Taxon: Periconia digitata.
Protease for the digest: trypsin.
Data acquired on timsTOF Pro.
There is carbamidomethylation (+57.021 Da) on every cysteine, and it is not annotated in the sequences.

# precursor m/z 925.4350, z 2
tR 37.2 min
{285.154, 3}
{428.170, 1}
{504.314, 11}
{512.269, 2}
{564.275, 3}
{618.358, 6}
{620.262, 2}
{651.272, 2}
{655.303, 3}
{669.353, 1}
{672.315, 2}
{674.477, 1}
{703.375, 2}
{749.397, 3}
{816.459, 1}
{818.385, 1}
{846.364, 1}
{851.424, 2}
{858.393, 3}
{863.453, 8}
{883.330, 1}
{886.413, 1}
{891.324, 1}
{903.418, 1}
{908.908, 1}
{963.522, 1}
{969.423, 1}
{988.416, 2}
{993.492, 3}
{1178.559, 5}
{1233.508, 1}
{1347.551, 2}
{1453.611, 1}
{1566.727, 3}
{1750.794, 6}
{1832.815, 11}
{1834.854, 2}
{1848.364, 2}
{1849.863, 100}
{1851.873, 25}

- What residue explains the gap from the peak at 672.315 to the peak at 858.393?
  The interval measures 186.078 and matches tryptophan (W), residue mass 186.079.

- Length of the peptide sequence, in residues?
  15 residues.

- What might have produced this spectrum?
  VGQLNCWENMNPFLK
Probability: 99%

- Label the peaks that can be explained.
  1849.863	precursor
504.314	y4
1750.794	y14
618.358	y5
1178.559	y9
749.397	y6
285.154	b3
858.393	b7
672.315	b6
969.423	b8-H2O

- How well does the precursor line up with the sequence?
  Theoretical m/z = 925.4398, thus error = -5.2 ppm.

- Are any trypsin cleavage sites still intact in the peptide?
  The peptide contains none.

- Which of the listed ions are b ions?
  b3, b6 and b7.